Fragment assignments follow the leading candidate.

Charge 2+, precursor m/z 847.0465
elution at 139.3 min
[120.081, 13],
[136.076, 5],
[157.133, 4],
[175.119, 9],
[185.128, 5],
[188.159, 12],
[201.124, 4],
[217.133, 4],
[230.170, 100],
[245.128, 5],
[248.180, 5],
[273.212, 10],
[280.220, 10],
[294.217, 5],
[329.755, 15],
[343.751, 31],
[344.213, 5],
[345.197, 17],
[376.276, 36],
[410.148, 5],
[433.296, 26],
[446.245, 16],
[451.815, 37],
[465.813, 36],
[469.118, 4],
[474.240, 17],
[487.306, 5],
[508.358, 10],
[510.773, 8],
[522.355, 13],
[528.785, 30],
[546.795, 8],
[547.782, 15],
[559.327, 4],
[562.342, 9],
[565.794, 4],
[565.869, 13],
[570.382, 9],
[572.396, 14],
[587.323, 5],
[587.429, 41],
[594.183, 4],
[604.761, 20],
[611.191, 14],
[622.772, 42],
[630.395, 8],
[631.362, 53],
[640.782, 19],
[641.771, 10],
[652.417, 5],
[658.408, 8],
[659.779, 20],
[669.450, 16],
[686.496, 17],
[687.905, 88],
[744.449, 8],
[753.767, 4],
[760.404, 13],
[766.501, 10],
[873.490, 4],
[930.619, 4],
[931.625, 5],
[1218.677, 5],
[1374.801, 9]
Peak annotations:
230.17: tag ion
344.21: b1
376.28: y1
487.31: y2-NH3
570.38: b3
652.42: b4-NH3
658.41: y4
669.45: b4
Shortlist:
- (+229.16)-NILVIGPVPGQK(+229.16), probability 90%
Molecular formula: C73[13C]8H139N17[15N]2O19; Calculated monoisotopic mass: 1692.0704 Da; Bonds covered: 5 of 11; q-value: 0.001; Neutral mass: 1692.078 Da

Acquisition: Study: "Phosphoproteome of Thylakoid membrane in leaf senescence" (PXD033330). Organism: Arabidopsis thaliana. Digestion protease: trypsin. Acquisition instrument: Q Exactive.